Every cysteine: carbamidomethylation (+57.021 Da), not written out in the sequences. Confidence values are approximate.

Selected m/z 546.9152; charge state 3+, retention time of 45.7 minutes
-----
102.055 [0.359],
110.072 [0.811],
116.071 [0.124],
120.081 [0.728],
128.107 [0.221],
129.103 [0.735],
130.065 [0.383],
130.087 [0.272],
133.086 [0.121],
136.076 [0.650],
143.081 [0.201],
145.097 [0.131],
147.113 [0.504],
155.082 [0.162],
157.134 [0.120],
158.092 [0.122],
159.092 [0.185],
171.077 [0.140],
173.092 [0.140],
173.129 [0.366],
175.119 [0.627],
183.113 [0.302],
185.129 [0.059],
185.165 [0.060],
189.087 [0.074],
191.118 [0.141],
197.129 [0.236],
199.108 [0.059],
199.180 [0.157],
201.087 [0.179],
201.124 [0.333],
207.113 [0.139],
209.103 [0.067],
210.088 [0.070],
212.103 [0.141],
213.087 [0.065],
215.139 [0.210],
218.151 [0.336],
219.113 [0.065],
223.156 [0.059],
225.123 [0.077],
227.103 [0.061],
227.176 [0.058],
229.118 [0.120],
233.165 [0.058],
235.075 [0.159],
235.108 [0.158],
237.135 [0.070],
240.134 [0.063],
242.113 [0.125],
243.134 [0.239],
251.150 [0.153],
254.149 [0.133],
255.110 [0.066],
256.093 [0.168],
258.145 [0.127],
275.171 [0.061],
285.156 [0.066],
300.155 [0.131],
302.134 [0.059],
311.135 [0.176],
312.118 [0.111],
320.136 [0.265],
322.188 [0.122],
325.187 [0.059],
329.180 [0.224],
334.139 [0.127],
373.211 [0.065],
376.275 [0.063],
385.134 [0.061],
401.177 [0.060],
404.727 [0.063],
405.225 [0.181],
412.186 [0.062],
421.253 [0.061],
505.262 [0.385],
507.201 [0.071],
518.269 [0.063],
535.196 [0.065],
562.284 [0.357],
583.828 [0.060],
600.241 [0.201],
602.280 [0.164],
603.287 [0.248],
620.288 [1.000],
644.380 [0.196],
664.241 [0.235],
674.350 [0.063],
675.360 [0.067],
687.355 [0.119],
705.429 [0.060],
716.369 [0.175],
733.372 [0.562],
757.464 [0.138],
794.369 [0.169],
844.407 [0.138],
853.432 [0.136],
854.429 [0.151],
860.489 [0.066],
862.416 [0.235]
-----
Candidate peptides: {"M(ox)SGGWELELN(deam)GTEAK": 0.95}
Calculated mass: 1637.7243 Da
Share of listed intensity explained: 34%
Bonds covered: 9 of 14
Precursor neutral mass: 1637.724 Da
Residues the ladder does not order: M1-S2, G3-W5, G11-E13
Annotation: 102.055 is immonium E; 129.103 is y1-H2O; 130.087 is y1-NH3; 147.113 is y1; 159.092 is immonium W; 171.077 is b2-CH4SO; 201.124 is y2-NH3; 218.151 is y2; 235.075 is b2; 302.134 is y6-NH3^2; 329.180 is y3-H2O; 505.262 is y5; 507.201 is a5; 535.196 is b5; 600.241 is b6-CH4SO; 602.280 is y6-H2O; 620.288 is y6; 664.241 is b6; 733.372 is y7; 844.407 is y8-H2O; 862.416 is y8

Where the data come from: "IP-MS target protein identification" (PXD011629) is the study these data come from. Protease used: trypsin. Acquired with HCD fragmentation.